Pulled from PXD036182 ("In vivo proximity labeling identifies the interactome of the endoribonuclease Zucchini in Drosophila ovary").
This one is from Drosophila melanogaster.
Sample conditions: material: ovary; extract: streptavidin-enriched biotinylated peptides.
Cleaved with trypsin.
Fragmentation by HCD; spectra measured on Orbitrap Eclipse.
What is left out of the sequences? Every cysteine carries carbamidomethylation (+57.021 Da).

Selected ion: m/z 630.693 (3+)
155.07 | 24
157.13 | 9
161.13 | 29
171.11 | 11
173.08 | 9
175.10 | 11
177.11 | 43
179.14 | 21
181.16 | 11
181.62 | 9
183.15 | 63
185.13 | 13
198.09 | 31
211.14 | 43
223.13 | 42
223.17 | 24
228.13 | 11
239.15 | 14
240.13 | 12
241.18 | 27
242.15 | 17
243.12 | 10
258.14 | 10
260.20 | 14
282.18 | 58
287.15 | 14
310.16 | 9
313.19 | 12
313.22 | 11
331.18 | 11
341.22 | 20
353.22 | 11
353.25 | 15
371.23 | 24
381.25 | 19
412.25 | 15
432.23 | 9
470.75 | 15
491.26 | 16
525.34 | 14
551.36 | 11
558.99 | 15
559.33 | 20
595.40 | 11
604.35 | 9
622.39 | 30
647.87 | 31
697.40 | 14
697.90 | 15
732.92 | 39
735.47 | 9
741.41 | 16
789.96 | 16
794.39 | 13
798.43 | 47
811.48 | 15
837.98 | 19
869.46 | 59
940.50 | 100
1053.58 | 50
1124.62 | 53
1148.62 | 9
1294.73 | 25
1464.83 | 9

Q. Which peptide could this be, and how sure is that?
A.
1. GSAPLAVGLAIAAGHLCAIK - confident, 99%

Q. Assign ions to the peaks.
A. y(9)+ at 940.50 | y(8)+ at 869.46 | int(APL) at 282.18 | y(11)+ at 1124.62 | y(10)+ at 1053.58 | y(7)+ at 798.43 | y(15)++ at 732.92 | b(3)-H2O+ at 198.09 | y(13)++ at 647.87 | y(13)+ at 1294.73 | y(17)+++ isotope at 559.33 | int(LAVG) at 341.22 | y(17)++ at 837.98 | int(PLAV) at 381.25 | int(GLA) at 242.15 | y(6)+ at 741.41 | y(4)+ at 491.26 | y(17)+++ at 558.99 | y(9)++ at 470.75 | y(14)++ isotope at 697.90 | y(2)+ at 260.20 | y(14)++ at 697.40 | int(IAAG) at 313.19 | int(PLAVGL) at 551.36 | int(AVG) at 228.13 | int(APLA) at 353.22 | y(3)-H2O+ at 313.22 | y(15)+ at 1464.83 | y(5)+ at 604.35